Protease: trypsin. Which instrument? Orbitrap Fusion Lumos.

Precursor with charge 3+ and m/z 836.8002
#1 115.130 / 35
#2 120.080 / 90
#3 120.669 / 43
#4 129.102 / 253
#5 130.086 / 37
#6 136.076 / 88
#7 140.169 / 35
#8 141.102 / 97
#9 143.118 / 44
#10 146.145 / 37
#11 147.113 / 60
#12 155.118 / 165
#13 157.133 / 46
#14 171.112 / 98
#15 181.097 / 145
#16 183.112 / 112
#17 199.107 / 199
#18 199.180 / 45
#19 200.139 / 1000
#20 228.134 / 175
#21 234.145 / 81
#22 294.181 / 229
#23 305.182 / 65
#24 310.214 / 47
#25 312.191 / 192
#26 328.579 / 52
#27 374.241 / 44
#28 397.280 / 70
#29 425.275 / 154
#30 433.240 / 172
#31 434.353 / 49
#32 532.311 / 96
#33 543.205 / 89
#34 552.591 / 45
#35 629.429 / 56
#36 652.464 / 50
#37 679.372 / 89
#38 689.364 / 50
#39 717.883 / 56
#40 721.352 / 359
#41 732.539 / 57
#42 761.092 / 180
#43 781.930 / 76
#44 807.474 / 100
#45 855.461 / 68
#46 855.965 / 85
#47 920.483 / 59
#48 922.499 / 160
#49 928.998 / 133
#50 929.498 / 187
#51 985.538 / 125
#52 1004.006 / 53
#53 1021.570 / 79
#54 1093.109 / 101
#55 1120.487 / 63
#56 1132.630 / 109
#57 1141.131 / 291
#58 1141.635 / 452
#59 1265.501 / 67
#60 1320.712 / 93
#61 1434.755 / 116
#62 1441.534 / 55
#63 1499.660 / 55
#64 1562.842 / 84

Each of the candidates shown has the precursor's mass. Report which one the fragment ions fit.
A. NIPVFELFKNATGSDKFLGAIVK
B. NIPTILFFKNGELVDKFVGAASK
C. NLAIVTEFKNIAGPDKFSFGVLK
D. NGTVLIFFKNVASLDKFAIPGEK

NIPTILFFKNGELVDKFVGAASK, choice B. Compare the matched b and y ions: 4 for A, 19 for B, 3 for C and 1 for D.

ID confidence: 0.99
Annotation:
200.14	a(2)
1141.64	y(21) 2+ isotope
1141.13	y(21) 2+
129.10	y(1)-H2O
294.18	int. IPT-H2O
199.11	int. PT
312.19	int. IPT
929.50	y(17) 2+ isotope
761.09	y(21) 3+
228.13	b(2)
433.24	y(5)
922.50	y(9)
425.28	int. IPTI
181.10	int. PT-H2O
929.00	y(17) 2+
985.54	y(18) 2+
1434.76	y(14)
807.47	y(8)
171.11	int. PT-CO
532.31	y(6)
1320.71	y(13)
120.08	imm(F)
679.37	y(7)
855.97	y(16) 2+ isotope
1562.84	y(15)
234.15	y(2)
1021.57	y(10)
781.93	y(15) 2+
855.46	y(16) 2+
305.18	y(3)
147.11	y(1)
920.48	y(17)-NH3 2+
717.88	y(14) 2+
374.24	int. ILF
130.09	y(1)-NH3